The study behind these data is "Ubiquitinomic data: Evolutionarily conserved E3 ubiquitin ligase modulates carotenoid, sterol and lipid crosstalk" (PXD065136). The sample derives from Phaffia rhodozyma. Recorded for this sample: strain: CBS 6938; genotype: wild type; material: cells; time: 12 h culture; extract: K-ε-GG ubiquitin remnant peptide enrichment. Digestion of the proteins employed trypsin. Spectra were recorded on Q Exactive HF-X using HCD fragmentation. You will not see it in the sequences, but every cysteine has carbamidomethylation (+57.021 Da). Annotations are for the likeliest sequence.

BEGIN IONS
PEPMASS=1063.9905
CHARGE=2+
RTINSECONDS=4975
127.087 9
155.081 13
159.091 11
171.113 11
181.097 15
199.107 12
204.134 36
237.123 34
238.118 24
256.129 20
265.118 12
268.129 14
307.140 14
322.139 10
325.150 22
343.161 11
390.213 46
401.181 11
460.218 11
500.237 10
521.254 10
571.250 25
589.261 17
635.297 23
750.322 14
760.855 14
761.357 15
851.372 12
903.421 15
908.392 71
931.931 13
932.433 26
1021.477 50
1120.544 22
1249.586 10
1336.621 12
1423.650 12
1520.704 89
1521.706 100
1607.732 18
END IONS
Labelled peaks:
204.134	y2+ +GK
390.213	y3+ +W
521.254	y4+ +M
635.297	y5+ +N
750.322	y6+ +D
851.372	y7+ +T
908.392	y8+ +G
1021.477	y9+ +L
1120.544	y10+ +V
1249.586	y11+ +E
1336.621	y12+ +S
1423.650	y13+ +S
1520.704	y14+ +P
760.855	y14++
1607.732	y15+ +S
903.421	y17++ +PT
931.931	y18++ +G
265.118	b2+ +TY
322.139	b3+ +G
401.181	b4-H2O+
589.261	b6-H2O+
237.123	a2+
127.087	internal-GP-CO
155.081	internal-GP
171.113	internal-LG
181.097	internal-PT-H2O
199.107	internal-PT
238.118	internal-GPT-H2O
256.129	internal-GPT
343.161	internal-GPTS
500.237	internal-PSSEV
159.091	imm. W
761.357	y14++ M+1
932.433	y18++ M+1
1521.706	y14+ M+1
Peptide: TYGPTSPSSEVLGTDNMWGK (confidence 99%)
Share of listed intensity explained: 91%
Protein: 5' nucleotidase (A0A0F7SUZ8)
Organism: Phaffia rhodozyma